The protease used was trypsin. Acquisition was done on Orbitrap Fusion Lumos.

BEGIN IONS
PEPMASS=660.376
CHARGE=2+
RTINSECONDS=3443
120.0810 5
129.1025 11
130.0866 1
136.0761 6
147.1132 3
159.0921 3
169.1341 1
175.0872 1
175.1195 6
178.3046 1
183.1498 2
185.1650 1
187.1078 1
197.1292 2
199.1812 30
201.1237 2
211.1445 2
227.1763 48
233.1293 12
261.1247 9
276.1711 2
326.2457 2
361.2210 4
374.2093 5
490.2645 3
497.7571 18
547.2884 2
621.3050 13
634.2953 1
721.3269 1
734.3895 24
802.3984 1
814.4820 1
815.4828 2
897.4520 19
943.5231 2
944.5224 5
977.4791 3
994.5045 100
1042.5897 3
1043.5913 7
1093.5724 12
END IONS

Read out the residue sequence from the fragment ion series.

The precursor ion (m/z 660.376, charge 2+) has a neutral mass of 1318.737 Da.

y fragments, read from the C-terminus, starting with one water and one proton (19.018):
y1 175.1195: +156.1017 = R
y? 621.3050: +446.1855 = an unassigned stretch
y? 734.3895: +113.0845 = L/I
y? 897.4520: +163.0625 = Y
y? 994.5045: +97.0525 = P
y? 1093.5724: +99.0679 = V
Gap from the last y ion to MH+: 226.17 = maybe L/I + L/I

We read the b series from the N-terminus, starting from a proton (1.007):
b2 227.1763: +226.1690 = maybe L/I + L/I
b3 326.2457: +99.0694 = V

Sequence with mass gaps: (226.1690 Da)VPYL(446.1855 Da)R. Leu and Ile weigh the same, so both are written L.

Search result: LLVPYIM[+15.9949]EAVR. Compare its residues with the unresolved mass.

226.1690 = LL (calculated 226.168)
446.1855 = M[+15.9949]EAV (calculated 446.184)
Calculated mass 1318.732 Da; observed 1318.737 Da.

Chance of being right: 99%
Fragment annotation:
136.0761 → imm Y
169.1341 → int(VP-28)
175.1195 → y(1)
197.1292 → int(VP)
199.1812 → a(2)
227.1763 → b(2)
233.1293 → int(PY-28)
261.1247 → int(PY)
326.2457 → b(3)
374.2093 → int(PYI)
497.7571 → y(8)^2+
547.2884 → y(9)^2+
621.3050 → y(5)
721.3269 → int(PYIM[+15.9949]EA)
734.3895 → y(6)
897.4520 → y(7)
977.4791 → y(8)-17
994.5045 → y(8)
1093.5724 → y(9)